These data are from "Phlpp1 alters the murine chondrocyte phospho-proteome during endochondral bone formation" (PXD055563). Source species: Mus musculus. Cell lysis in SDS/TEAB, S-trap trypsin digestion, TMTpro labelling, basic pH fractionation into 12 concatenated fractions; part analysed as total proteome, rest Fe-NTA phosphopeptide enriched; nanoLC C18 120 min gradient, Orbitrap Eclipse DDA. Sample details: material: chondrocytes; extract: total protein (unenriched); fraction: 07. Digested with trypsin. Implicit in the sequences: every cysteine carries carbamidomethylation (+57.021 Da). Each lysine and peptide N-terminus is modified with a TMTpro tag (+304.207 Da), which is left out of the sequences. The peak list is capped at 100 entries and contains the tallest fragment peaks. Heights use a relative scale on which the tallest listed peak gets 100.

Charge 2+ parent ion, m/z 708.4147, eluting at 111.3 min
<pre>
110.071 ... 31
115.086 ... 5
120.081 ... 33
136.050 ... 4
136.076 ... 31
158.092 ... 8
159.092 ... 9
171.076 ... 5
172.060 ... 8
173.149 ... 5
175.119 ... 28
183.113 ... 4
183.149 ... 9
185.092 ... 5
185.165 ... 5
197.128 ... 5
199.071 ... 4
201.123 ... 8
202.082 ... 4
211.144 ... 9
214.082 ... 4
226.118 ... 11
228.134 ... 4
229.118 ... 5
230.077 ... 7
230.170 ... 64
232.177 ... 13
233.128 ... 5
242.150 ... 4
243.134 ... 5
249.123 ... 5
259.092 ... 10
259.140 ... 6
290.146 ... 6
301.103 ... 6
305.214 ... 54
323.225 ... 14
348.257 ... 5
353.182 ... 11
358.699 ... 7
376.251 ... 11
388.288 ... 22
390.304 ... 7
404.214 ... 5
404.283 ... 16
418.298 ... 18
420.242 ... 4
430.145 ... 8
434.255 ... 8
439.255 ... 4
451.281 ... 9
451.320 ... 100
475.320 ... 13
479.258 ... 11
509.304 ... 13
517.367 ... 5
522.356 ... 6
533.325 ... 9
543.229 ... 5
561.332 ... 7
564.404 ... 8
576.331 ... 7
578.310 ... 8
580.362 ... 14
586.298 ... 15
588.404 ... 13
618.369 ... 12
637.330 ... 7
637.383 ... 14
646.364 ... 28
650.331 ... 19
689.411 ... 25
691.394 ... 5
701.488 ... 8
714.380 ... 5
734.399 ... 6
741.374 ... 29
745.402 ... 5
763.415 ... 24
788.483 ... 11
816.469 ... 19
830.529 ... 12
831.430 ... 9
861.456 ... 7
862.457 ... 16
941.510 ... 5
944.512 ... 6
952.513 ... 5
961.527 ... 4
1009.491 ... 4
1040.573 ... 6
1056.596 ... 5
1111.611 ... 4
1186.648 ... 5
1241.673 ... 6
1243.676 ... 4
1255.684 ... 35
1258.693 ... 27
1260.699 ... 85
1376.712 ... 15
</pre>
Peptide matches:
- AVILEYFTR (confidence 99%)
Modifications: only the fixed ones; Chemical formula: C61[13C]7H107N13[15N]2O17; Theoretical neutral mass: 1414.8145 Da; Intensity explained: 19%; Backbone bonds with an ion: 6 of 8; Protein match: Ribonuclease P protein subunit p29 (Pop4, Q9CR08); Position in protein: 55-63; Protein's organism: Mus musculus
Peak assignments: 175.119 is y1, 586.298 is y4, 941.510 is y7, 1040.573 is y8, 376.251 is b1, 475.320 is b2, 588.404 is b3, 701.488 is b4, 830.529 is b5, 158.092 is y1-NH3, 259.140 is y2-NH3, 348.257 is a1, 120.081 is F immonium, 136.076 is Y immonium, 305.214 is intact tag